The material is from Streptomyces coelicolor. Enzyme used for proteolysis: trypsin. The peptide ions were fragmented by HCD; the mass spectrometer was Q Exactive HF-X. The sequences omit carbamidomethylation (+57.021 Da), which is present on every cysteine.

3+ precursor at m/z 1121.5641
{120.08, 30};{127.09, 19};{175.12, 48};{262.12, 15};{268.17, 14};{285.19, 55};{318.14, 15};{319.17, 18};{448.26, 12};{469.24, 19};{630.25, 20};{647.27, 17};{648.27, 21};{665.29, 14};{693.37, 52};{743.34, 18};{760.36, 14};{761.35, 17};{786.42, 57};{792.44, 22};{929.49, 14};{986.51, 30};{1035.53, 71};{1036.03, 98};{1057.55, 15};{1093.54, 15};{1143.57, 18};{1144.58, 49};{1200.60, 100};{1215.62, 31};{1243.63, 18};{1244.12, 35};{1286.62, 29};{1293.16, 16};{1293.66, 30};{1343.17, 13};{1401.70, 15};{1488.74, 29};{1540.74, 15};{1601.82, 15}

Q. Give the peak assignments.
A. y_1 +R 175.12; y_3 +GS 319.17; y_6 +GFK(+42.01) 693.37; y_7 +V 792.44; y_8 +H 929.49; y_9 +G 986.51; y_10 +A 1057.55; y_11 +S 1144.58; y_12 +A 1215.62; y_13 +W 1401.70; y_14 +S 1488.74; y_15 +I 1601.82; y_20²⁺ 1035.53; y_22²⁺ +TD 1143.57; y_24²⁺ +SI 1243.63; y_25²⁺ +V 1293.16; b_6 665.29; b_3-H2O 318.14; b_6-H2O 647.27; b_6-NH3 648.27; b_7-H2O 760.36; b_7-NH3 761.35; internal FN 262.12; internal PTGNV 469.24; imm(F) 120.08; y_20²⁺ isotope 1036.03; y_24²⁺ isotope 1244.12; y_25²⁺ isotope 1293.66

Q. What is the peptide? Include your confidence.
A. STFNNTIVSITDPTGNVISWASAGHVGFK(+42.01)GSR 99%

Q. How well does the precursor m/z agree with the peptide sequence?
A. Calculated m/z 1121.5636 implies an error of +0.4 ppm.

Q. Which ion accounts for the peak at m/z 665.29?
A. The ion observed at m/z 665.29 is b_6. It represents the first 6 residues (STFNNT), charge 1+.

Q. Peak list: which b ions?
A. b6.

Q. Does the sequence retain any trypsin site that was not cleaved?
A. The peptide contains none.